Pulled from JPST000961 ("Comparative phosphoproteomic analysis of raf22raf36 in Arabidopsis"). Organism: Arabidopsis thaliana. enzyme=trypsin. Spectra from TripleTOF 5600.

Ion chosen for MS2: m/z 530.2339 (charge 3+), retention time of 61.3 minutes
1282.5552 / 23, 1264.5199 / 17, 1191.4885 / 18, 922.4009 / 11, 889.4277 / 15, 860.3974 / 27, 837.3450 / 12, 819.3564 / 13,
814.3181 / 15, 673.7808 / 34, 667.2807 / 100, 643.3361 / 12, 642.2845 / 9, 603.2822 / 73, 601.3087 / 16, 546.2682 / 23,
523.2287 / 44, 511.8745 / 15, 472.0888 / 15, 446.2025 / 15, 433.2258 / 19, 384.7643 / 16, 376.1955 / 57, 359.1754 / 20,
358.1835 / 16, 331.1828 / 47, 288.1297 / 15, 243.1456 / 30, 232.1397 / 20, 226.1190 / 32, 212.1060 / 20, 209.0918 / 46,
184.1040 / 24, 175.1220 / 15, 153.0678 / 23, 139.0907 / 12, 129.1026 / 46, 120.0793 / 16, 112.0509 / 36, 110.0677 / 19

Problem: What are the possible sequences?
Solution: NKPGGFSSM(+15.99)GSM(+15.99)GSGR - secure

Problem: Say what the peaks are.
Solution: 120.0793 F immonium; 175.1220 y1; 226.1190 b2-NH3; 232.1397 y2; 243.1456 b2; 358.1835 y4-H2O; 376.1955 y4; 446.2025 PGGFS internal; 523.2287 y5; 601.3087 b6; 603.2822 y7-CH4SO; 667.2807 y7; 673.7808 y14 2+; 814.3181 y8; 922.4009 b9; 1282.5552 y14-CH4SO

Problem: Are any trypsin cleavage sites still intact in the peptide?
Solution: Missed sites: 0.

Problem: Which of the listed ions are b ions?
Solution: b2, b6 and b9.

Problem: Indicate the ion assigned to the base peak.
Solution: The ion at m/z 667.2807 is y7, corresponding to the last 7 residues (GSMGSGR), charge 1+.

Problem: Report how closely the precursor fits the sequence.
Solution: Since the calculated m/z is 530.2329, the error works out to +1.8 ppm.